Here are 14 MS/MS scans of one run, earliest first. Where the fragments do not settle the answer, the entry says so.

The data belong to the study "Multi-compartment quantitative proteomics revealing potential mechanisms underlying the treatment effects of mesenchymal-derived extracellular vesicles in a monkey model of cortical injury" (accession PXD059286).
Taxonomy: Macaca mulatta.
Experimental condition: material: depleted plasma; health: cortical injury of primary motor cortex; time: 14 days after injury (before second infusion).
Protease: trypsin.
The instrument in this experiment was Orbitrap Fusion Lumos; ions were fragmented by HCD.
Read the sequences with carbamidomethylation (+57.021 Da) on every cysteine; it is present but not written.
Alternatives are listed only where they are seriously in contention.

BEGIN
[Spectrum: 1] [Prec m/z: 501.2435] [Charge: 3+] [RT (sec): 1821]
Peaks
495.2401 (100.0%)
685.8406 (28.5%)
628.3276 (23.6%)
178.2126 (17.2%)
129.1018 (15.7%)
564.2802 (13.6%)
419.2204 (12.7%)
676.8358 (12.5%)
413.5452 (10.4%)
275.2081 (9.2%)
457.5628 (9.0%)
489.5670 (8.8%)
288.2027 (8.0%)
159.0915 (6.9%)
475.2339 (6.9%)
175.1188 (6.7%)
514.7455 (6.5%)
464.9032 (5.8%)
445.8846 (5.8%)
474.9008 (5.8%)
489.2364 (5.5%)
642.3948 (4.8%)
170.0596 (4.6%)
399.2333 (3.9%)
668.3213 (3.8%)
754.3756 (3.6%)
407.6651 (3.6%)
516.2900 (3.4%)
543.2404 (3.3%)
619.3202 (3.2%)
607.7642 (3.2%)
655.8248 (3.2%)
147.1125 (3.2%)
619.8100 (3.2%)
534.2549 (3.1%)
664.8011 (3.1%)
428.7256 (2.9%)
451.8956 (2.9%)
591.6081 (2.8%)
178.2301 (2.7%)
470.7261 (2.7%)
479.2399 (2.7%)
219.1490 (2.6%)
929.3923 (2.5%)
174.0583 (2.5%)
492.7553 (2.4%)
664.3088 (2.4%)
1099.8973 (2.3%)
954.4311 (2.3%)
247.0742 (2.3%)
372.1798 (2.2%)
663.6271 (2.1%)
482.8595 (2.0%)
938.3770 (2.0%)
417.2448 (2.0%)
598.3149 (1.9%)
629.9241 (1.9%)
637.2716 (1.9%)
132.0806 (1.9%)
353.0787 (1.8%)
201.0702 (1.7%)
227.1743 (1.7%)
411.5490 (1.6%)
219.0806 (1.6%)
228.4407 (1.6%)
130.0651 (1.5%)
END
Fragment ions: none made
Candidate peptides: not identified

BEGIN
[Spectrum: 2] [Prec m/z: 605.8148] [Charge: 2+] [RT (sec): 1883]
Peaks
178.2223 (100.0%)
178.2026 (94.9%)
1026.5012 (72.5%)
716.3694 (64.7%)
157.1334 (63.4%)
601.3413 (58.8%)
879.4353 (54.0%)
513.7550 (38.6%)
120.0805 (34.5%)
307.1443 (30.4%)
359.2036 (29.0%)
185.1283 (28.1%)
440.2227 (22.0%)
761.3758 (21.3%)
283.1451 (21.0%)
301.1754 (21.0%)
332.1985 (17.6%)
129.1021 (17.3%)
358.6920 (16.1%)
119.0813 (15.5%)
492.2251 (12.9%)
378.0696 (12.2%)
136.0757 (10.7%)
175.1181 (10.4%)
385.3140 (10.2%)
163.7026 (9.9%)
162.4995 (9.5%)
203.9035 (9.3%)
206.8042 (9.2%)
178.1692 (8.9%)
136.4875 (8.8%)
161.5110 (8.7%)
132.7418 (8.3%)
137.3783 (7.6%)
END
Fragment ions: y1 175.12, y3 359.20, y5 601.34, y5²⁺ 301.18, y6 716.37, y6²⁺ 358.69, y7 879.44, y7²⁺ 440.22, y8 1026.50, y8²⁺ 513.76, b2 185.13, b3 332.20, a2 157.13, immonium F 120.08, immonium Y 136.08
Candidate peptides:
1. AIFYN[+0.9840]NKPSR [98%]

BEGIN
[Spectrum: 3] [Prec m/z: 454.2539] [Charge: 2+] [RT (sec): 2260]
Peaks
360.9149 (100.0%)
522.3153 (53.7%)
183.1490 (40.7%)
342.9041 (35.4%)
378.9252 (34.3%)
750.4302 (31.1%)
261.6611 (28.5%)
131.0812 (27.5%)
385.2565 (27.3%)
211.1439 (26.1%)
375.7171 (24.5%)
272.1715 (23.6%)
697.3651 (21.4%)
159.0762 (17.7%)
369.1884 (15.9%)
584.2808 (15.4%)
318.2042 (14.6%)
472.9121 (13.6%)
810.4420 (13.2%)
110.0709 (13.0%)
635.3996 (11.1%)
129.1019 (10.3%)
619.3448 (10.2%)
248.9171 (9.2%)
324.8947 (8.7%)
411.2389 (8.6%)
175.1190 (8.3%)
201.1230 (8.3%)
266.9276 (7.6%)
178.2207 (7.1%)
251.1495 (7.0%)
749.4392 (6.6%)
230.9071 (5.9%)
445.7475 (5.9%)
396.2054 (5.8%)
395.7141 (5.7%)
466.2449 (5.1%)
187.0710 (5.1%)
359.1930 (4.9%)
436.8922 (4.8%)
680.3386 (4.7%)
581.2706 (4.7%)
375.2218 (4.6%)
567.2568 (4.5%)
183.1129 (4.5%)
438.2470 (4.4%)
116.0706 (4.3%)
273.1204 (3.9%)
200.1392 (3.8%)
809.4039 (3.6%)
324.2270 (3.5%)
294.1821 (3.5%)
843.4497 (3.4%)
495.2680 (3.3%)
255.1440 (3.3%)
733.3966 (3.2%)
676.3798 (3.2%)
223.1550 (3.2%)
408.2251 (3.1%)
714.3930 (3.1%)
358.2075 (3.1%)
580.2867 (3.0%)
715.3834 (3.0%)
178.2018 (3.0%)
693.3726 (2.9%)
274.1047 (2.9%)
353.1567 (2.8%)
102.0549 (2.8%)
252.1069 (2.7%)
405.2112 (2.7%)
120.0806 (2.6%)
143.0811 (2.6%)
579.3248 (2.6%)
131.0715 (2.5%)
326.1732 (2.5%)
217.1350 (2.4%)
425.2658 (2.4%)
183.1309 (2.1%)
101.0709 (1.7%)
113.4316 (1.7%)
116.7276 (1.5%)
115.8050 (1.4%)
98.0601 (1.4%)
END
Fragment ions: y3 369.19, y5 584.28, y6 697.37, y7 810.44, b2 211.14, b3 324.23, b6 676.38, b7²⁺ 395.71, y5-NH3 567.26, y6-NH3 680.34, a2 183.15, p-NH3²⁺ 445.75, int. SQH 353.16, int. ISQH 466.24, immonium Q 101.07, immonium H 110.07
Candidate peptides:
1. PLISQHNV [99%]

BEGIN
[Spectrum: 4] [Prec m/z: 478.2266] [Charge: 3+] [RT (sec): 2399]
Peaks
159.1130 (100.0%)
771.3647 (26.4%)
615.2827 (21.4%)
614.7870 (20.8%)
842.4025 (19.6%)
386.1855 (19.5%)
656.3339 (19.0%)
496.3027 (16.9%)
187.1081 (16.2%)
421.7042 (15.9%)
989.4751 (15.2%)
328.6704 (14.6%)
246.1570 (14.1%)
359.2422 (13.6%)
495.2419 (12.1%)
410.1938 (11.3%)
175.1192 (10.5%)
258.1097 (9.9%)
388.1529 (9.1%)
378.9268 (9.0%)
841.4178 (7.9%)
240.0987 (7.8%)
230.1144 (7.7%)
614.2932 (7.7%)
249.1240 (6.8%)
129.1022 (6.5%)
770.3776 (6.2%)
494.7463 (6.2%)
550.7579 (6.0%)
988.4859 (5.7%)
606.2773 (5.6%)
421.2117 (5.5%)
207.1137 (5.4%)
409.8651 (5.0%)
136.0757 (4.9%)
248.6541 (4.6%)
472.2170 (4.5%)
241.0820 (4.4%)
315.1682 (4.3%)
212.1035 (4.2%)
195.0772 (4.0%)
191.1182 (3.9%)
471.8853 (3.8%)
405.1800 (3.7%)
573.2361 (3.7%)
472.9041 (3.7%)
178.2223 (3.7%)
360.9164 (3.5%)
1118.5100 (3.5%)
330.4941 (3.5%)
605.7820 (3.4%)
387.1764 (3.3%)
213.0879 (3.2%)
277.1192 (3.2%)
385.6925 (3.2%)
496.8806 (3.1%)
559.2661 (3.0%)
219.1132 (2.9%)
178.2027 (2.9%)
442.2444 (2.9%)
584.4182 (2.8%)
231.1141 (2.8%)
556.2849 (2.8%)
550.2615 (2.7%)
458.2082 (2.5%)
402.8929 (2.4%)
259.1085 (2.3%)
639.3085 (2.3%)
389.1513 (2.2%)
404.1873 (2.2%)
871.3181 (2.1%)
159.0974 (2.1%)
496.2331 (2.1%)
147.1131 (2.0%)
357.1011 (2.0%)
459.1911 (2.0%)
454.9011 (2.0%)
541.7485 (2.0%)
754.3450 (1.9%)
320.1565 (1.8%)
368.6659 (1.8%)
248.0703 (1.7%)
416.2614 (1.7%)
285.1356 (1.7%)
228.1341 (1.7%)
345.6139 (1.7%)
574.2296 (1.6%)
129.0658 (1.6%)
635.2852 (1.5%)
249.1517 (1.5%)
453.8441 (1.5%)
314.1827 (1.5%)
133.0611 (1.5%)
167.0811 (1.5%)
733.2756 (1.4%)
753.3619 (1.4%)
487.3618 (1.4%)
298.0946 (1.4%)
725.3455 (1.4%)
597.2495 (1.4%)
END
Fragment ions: y1 175.12, y2 246.16, y3 359.24, y4 496.30, y4²⁺ 248.65, y5 656.33, y5²⁺ 328.67, y6 771.36, y6²⁺ 386.19, y7 842.40, y7²⁺ 421.70, y8 989.48, y8²⁺ 495.24, y9 1118.51, b2 187.11, b3 315.17, y5-NH3 639.31, y5-NH3²⁺ 320.16, y6-NH3 754.35, y9-H2O²⁺ 550.76, y10-H2O²⁺ 614.79, y10-NH3²⁺ 615.28, a2 159.11, int. FA-CO 191.12, int. FA 219.11, int. VQ 228.13, int. QE-CO 230.11, int. QE-H2O 240.10, int. EF-CO 249.12, int. QE 258.11, int. EF-H2O 259.11, int. EF 277.12, int. QEF 405.18
Candidate peptides:
1. SVQEFAN[+0.9840]CHLAR [75%]
2. SVQ[+0.9840]EFANCHLAR [10%]
3. other [15%]

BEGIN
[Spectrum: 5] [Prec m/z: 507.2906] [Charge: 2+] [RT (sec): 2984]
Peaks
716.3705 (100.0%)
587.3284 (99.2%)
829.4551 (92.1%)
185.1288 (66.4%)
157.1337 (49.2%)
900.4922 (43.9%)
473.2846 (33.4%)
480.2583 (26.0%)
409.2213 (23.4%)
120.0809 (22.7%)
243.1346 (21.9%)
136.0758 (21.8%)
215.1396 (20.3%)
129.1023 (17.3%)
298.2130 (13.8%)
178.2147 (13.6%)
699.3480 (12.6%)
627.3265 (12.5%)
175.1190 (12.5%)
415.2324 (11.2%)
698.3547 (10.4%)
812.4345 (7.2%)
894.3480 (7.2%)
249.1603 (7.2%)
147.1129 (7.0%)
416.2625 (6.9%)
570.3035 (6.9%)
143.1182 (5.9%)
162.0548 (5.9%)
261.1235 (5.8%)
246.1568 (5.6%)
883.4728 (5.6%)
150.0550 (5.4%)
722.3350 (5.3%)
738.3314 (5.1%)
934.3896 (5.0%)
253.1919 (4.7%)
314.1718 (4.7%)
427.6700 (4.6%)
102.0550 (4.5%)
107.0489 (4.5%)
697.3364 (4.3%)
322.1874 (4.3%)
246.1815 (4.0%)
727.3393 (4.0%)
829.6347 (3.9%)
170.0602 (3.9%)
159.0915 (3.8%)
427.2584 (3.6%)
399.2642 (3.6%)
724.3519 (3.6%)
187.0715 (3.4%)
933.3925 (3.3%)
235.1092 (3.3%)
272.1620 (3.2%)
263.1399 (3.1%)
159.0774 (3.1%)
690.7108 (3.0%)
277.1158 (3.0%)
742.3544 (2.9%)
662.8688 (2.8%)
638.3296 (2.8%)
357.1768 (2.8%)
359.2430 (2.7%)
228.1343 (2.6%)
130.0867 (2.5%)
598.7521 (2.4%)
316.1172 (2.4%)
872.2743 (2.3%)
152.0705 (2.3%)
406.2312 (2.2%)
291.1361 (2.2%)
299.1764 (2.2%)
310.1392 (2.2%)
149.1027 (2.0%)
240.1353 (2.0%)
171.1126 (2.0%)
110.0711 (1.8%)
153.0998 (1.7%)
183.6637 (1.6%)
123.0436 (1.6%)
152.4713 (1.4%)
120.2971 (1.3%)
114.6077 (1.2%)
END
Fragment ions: none made
Candidate peptides: not identified

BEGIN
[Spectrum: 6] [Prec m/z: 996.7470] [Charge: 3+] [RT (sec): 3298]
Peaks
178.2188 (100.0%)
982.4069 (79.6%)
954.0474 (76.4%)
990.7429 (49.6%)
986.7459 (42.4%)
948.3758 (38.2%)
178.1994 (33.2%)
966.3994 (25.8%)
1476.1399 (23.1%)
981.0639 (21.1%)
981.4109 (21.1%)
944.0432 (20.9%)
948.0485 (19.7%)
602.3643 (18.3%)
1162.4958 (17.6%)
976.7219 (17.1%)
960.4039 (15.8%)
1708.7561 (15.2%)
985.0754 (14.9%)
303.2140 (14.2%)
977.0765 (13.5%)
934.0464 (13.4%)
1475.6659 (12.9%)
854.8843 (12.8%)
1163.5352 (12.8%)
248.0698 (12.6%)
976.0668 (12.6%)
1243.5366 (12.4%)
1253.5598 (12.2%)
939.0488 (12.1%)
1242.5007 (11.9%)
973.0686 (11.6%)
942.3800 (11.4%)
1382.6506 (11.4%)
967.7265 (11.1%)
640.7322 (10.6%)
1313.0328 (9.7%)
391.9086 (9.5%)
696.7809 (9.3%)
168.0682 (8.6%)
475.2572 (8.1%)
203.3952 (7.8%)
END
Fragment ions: none made
Candidate peptides: not identified

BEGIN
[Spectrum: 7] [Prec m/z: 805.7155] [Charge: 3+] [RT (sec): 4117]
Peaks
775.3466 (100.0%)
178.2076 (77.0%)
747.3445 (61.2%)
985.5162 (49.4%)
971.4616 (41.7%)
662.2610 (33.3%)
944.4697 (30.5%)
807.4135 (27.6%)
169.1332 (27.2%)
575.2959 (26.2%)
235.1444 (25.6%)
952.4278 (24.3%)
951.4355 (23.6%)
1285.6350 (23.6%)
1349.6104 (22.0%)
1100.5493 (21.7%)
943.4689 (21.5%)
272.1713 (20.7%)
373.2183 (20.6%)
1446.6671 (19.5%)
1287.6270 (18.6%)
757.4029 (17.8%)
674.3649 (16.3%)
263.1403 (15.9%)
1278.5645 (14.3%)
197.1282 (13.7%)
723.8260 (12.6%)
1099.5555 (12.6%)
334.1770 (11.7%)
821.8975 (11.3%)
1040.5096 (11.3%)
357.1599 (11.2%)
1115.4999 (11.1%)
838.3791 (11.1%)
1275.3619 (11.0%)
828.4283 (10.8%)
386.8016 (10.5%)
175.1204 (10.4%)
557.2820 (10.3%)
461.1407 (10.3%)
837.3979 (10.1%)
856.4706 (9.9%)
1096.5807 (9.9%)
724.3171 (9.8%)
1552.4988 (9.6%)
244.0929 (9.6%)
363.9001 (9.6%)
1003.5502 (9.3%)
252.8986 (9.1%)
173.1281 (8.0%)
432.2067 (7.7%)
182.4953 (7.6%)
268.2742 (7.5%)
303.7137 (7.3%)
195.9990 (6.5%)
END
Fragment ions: y1 175.12, y2 272.17, y3 373.22, y5 575.30, y6 674.36, y7 757.40, y8 856.47, y10 1099.56, b5 662.26, b6 775.35, b8 971.46, y5-H2O 557.28, a6 747.34, a8 943.47, int. PVC 357.16
Candidate peptides:
1. REECSIPVCGQDQVT[-18.0106]VAMTPR [90%]

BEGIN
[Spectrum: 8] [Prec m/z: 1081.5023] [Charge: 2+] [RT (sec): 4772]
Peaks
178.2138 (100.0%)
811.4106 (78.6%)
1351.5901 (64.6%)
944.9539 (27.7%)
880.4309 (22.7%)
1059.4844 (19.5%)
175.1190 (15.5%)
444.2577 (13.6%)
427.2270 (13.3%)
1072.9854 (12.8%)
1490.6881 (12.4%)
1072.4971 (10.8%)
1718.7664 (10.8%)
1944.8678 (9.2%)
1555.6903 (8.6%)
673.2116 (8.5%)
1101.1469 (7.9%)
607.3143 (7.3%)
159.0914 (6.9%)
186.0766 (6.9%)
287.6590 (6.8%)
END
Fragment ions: y1 175.12, y4 444.26, y5 607.31, y7 811.41, y12 1490.69, y14²⁺ 880.43, y15²⁺ 944.95, b11 1351.59, b13 1555.69, b14 1718.77, y4-NH3 427.23, p-H2O²⁺ 1072.50, p-NH3²⁺ 1072.99
Candidate peptides:
1. TGDEIRYQCIN[+0.9840]GFYPATR [90%]

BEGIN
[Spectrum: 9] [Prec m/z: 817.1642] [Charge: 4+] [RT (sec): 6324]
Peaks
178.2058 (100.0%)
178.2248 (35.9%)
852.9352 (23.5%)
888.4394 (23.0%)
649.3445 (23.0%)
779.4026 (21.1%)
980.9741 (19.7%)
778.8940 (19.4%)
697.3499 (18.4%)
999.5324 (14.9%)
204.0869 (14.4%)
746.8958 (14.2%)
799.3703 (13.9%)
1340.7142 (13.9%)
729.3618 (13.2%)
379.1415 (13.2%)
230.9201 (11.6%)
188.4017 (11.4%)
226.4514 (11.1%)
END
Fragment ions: y12²⁺ 649.34, y13²⁺ 729.36, y14²⁺ 778.89, y18²⁺ 980.97, y14-CH4SO²⁺ 746.90, y14²⁺+i 779.40
Candidate peptides:
1. EVGSPHGIILDSVDAAFVCPGSSRLHIM[+15.9949]AGR at M+1 [30%]
2. EVGSPHGIILDSVDAAFVCP[+15.9949]GSSRLHIMAGR at M+1 [25%]
3. other [45%]

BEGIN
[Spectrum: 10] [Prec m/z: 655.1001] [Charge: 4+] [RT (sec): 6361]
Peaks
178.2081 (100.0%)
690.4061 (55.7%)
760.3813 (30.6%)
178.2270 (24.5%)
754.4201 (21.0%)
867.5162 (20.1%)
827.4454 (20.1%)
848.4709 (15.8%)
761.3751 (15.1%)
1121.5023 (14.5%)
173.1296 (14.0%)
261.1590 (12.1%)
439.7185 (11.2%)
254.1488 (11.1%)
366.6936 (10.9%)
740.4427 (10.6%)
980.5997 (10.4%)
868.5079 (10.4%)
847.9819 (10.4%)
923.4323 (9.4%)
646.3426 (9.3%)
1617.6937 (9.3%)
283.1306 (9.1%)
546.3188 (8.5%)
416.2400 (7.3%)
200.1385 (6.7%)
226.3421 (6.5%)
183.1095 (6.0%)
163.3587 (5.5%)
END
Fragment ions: none made
Candidate peptides: unknown

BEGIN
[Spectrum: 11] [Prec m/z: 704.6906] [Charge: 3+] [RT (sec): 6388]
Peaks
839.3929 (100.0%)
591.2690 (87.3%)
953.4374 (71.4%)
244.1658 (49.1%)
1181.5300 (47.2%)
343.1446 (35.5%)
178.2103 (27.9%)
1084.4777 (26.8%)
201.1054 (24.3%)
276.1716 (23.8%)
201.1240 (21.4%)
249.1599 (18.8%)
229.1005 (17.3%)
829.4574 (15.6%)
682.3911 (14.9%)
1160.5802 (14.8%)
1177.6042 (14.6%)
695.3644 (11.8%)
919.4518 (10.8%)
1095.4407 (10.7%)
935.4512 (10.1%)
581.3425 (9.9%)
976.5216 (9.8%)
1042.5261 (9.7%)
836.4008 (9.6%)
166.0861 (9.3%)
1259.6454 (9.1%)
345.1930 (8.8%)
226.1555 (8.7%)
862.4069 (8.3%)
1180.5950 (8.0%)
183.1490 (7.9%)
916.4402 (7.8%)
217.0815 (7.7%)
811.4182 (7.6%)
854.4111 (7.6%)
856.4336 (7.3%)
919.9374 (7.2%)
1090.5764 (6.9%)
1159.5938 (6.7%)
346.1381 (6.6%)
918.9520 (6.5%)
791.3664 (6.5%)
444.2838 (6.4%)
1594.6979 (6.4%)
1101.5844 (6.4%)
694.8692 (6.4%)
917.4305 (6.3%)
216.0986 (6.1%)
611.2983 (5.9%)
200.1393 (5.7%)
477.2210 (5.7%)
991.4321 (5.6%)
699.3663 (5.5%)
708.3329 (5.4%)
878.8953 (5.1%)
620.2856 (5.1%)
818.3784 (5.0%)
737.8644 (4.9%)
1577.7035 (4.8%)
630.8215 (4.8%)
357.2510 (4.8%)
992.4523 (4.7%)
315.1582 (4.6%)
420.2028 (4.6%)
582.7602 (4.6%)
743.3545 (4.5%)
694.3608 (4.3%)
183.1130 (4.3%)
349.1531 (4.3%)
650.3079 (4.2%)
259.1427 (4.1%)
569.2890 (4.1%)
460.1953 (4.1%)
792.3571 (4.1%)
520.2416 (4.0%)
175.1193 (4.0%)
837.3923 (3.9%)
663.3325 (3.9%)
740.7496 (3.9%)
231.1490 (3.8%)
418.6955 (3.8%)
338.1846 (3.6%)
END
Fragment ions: y2 244.17, y3 357.25, y4 444.28, y5 581.34, y6 682.39, y7 829.46, y8 976.52, y9 1090.58, y10 1177.60, y16²⁺ 918.95, b2 276.17, b3 345.19, b6 708.33, b7 836.40, y2-H2O 226.16, y10-H2O 1159.59, y10-NH3 1160.58, y11-NH3 1259.65, y12-NH3²⁺ 694.36, y13-NH3²⁺ 737.86, b2-NH3 259.14, b7-H2O 818.38, int. HSL 338.18, int. S[-18.0106]EF 346.14, int. SNF 349.15, y16²⁺+i 919.45
Candidate peptides:
1. FKS[-18.0106]EFSQVSNFFTHSLPK [40%]
2. FKSEFS[-18.0106]QVSNFFTHSLPK [35%]
3. FKSE[-18.0106]FSQVSNFFTHSLPK [15%]

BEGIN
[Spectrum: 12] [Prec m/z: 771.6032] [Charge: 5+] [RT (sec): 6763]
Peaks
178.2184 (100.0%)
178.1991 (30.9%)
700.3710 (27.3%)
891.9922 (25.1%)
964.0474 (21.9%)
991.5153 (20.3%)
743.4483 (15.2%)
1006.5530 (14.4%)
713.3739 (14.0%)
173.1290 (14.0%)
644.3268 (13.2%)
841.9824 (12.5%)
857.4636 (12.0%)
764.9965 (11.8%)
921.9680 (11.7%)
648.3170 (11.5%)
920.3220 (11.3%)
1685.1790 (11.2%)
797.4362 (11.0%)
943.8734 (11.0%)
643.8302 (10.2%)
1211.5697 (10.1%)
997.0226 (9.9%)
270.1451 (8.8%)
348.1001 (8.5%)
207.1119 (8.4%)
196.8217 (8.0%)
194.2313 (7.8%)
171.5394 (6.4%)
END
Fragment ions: y8 743.45, y17²⁺ 891.99, y19²⁺ 1006.55, b6 713.37, b11²⁺ 643.83, b12²⁺ 700.37, b17³⁺ 648.32, a2 207.11, b11²⁺+i 644.33
Candidate peptides:
1. SFVHLEPLPHELPCGQTQTVQAHYILNGGALQGLK at M+1 [60%]
2. other [40%]

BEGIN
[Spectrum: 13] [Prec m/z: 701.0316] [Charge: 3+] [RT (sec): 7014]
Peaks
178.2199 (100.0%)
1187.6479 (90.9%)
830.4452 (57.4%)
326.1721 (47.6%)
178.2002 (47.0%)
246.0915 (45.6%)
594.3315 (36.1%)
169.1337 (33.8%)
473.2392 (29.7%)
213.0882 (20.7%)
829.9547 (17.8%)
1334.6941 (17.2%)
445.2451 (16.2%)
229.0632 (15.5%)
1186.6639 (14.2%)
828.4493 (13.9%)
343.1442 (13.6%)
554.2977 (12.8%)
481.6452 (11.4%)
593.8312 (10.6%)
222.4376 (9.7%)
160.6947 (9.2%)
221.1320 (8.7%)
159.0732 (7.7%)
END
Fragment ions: y10 1187.65, y10²⁺ 594.33, y14²⁺ 830.45, b2 246.09, b3 343.14, b2-NH3 229.06, int. PD 213.09, int. PDL 326.17, int. PDLF 473.24
Candidate peptides:
1. MNPVPDLFPPN[+0.9840]FKSQLQK [60%]
2. MNPVPDLFPPNFKSQLQ[+0.9840]K [10%]
3. MNPVPDLFPPNFKSQ[+0.9840]LQK [10%]
4. other [20%]

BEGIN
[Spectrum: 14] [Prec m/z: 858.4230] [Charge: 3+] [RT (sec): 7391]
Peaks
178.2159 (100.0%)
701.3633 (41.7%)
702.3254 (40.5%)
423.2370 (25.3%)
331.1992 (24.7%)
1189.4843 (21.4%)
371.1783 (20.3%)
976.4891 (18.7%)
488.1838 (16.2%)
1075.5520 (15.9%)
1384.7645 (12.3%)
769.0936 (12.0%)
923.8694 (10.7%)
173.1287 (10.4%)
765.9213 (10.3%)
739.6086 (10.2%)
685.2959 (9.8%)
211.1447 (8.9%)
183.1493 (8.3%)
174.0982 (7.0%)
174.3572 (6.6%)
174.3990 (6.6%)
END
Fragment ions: y3 331.20, y6 701.36, y8 976.49, y9 1075.55, y12 1384.76, b7 702.33, b11 1189.48, b7-NH3 685.30, int. PL-CO 183.15, int. PL 211.14
Candidate peptides:
1. PSQFGGQPCTEPLVVFQPCIPSK [90%]